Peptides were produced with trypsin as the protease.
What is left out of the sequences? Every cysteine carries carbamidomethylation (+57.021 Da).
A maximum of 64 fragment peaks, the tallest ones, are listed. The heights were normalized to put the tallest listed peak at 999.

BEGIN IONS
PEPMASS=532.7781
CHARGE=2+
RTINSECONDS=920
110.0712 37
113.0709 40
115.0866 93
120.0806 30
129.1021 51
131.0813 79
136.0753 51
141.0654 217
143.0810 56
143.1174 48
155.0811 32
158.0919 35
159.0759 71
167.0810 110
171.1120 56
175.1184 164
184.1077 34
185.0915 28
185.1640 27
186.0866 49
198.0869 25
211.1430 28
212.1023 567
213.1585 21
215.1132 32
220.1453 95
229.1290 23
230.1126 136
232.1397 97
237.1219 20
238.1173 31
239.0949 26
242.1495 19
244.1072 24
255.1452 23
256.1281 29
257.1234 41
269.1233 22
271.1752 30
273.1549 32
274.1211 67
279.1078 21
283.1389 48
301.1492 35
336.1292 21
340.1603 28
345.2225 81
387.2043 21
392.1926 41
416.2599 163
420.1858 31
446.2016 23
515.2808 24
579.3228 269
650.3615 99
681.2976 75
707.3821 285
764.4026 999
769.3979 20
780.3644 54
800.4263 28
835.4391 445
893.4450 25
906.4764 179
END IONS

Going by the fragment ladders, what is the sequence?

The precursor has m/z 532.7781 and charge 2+, which gives a neutral mass of 1063.542 Da.

y series | from C-terminus | start H2O + H+ (19.018):
y1 175.1184: +156.1006 = R
y2 232.1397: +57.0213 = G
y3 345.2225: +113.0828 = L/I
y4 416.2599: +71.0374 = A
y5 579.3228: +163.0629 = Y
y6 650.3615: +71.0387 = A
y7 707.3821: +57.0206 = G
y8 764.4026: +57.0205 = G
y9 835.4391: +71.0365 = A
y10 906.4764: +71.0373 = A
MH+ minus the last y ion: 158.07 = a gap that could be A + S, or G + T

b series, read from the N-terminus, starting from a proton (1.007):
b2 159.0759: +158.0686 = a gap that could be A + S, or G + T
b3 230.1126: +71.0367 = A
b4 301.1492: +71.0366 = A

These steps get as far as <gap 158.0686>AAGGAYALGR, leaving the gaps open. L stands for leucine or isoleucine, which have the same mass.

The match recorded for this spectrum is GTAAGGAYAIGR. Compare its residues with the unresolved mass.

The gap of 158.0686 is GT, calculated 158.069.
Calculated mass 1063.541 Da; observed 1063.542 Da.

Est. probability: 0.99
Peak assignments:
internal AA-CO	115.0866
a_2	131.0813
immonium Y	136.0753
b_2-H2O	141.0654
internal AA	143.0810
internal IG-CO	143.1174
y_1-NH3	158.0919
b_2	159.0759
internal IG	171.1120
y_1	175.1184
internal AGG	186.0866
b_3-H2O	212.1023
y_2-NH3	215.1132
b_3	230.1126
y_2	232.1397
internal AIG	242.1495
internal AAGG	257.1234
a_4	273.1549
b_4-H2O	283.1389
b_4	301.1492
b_5-H2O	340.1603
y_3	345.2225
y_4	416.2599
y_5	579.3228
y_6	650.3615
y_7	707.3821
y_8	764.4026
y_9	835.4391
y_10	906.4764